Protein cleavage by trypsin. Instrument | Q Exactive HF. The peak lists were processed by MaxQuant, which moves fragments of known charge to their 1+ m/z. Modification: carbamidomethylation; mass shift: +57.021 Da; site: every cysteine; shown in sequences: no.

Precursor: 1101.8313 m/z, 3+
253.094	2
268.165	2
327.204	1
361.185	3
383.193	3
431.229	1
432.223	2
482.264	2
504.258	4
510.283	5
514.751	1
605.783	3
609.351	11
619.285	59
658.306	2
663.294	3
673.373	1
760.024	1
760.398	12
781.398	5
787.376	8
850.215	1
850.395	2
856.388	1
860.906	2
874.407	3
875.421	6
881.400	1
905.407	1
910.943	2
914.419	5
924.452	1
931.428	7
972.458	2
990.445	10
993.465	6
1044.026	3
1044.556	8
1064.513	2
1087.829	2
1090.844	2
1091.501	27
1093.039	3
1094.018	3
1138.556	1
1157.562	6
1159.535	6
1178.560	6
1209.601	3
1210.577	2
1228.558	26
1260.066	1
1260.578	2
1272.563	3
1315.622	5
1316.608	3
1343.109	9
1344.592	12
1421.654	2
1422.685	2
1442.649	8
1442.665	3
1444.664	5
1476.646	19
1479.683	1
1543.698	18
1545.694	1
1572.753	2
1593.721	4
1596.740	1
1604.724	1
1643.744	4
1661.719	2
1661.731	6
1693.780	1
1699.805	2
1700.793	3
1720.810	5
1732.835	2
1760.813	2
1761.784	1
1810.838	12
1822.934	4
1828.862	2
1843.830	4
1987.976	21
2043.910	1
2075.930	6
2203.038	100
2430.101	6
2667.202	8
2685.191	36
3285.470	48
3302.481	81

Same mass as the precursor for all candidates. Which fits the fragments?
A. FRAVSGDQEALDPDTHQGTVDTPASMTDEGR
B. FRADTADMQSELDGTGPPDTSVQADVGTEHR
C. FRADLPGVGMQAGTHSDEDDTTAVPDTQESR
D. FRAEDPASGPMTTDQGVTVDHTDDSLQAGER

Best fit: D
The b and y ion matches total 2 for A, 0 for B, 0 for C and 31 for D.

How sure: secure
Assigned peaks: 361.19 y3 | 432.22 y4 | 673.37 y6 | 760.40 y7 | 875.42 y8 | 990.45 y9 | 1091.50 y10 | 1228.56 y11 | 1442.65 y13 | 1543.70 y14 | 1699.81 y16 | 850.40 y16^2 | 914.42 y17^2 | 2043.91 y19 | 2430.10 y23 | 2685.19 y26 | 1343.11 y26^2 | 504.26 b4 | 619.29 b5 | 787.38 b7 | 874.41 b8 | 931.43 b9 | 514.75 b10^2 | 1159.54 b11 | 1260.58 b12 | 1476.65 b14 | 1604.72 b15 | 1661.72 b16 | 1760.81 b17 | 2075.93 b20 | 1272.56 b24^2 | 605.78 y11-H2O^2 | 663.29 y12-H2O^2 | 1810.84 y17-NH3 | 905.41 y17-H2O^2 | 2667.20 y26-H2O | 856.39 b8-H2O | 1344.59 b13-NH3 | 1643.74 b16-H2O | 1843.83 b18-H2O | 972.46 b19-NH3^2 | 253.09 DH internal